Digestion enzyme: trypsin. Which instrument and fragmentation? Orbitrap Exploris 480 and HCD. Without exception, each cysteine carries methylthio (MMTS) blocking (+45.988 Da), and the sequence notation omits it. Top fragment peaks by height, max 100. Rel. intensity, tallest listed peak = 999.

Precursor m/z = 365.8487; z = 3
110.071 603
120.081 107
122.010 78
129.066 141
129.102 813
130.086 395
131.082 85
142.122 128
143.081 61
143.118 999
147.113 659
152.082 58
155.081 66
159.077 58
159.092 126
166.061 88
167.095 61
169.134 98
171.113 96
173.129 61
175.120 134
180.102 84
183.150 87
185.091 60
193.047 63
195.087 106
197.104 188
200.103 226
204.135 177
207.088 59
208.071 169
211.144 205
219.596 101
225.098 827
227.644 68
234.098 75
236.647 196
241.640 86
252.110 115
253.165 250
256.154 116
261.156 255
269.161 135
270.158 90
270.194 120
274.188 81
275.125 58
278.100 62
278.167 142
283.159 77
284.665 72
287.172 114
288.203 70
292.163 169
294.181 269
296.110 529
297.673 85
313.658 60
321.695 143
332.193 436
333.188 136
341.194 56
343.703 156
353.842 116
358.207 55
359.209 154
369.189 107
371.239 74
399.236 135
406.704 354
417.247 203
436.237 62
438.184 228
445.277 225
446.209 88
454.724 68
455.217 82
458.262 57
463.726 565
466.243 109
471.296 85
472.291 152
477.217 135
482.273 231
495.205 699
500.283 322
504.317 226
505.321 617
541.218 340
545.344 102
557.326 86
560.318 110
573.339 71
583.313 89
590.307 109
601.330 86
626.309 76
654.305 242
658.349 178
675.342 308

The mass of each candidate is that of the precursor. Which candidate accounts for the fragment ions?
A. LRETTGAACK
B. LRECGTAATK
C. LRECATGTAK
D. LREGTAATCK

Choice A (LRETTGAACK).

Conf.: 99%
Interpreted peaks: 129.102: y1-H2O, 130.086: y1-NH3, 147.113: y1, 200.103: internal-GAA, 219.596: y4 2+, 241.640: b4-H2O 2+, 253.165: b2-NH3, 270.194: b2, 278.100: y2-H2O, 292.163: b5-H2O 2+, 296.110: y2, 371.239: a3, 399.236: b3, 438.184: y4, 472.291: a4, 482.273: b4-H2O, 495.205: y5, 500.283: b4, 573.339: a5, 601.330: b5, 658.349: b6